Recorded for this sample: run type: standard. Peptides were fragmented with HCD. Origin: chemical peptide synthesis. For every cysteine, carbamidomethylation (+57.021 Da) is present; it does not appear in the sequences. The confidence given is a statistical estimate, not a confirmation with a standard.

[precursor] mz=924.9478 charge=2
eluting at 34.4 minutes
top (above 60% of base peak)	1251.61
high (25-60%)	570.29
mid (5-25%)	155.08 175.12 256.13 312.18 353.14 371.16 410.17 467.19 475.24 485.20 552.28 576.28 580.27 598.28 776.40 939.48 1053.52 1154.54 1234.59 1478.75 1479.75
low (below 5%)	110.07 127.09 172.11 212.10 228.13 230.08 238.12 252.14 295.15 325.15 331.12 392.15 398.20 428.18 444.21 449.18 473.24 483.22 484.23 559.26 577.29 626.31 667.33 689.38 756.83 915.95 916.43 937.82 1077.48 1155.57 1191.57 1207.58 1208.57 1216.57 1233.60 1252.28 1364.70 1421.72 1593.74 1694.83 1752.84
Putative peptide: PGTDGGLPTNYSLTYHR (high, 99%)
Elemental formula: C81H121N23O27 | Theoretical neutral mass: 1847.8802 Da | Precursor error: +0.4 ppm | Intensity explained: 86% | Residues the ladder does not order: P1-G2
Interpreted peaks: 110.07: imm H; 127.09: a2; 155.08: b2; 175.12: y1; 228.13: a3; 230.08: int. DGG; 238.12: b3-H2O; 256.13: b3; 295.15: y2-NH3; 312.18: y2; 331.12: int. GTDG; 353.14: b4-H2O; 371.16: b4; 410.17: b5-H2O; 428.18: b5; 467.19: b6-H2O; 475.24: y3; 485.20: b6; 559.26: y4-NH3; 570.29: a7; 576.28: y4; 580.27: b7-H2O; 598.28: b7; 626.31: y10++; 689.38: y5; 776.40: y6; 915.95: parent-H2O++; 916.43: parent-NH3++; 939.48: y7; 1053.52: y8; 1154.54: y9; 1233.60: y10-H2O; 1234.59: y10-NH3; 1251.61: y10; 1364.70: y11; 1421.72: y12; 1478.75: y13; 1479.75: y13 13C; 1593.74: y14; 1694.83: y15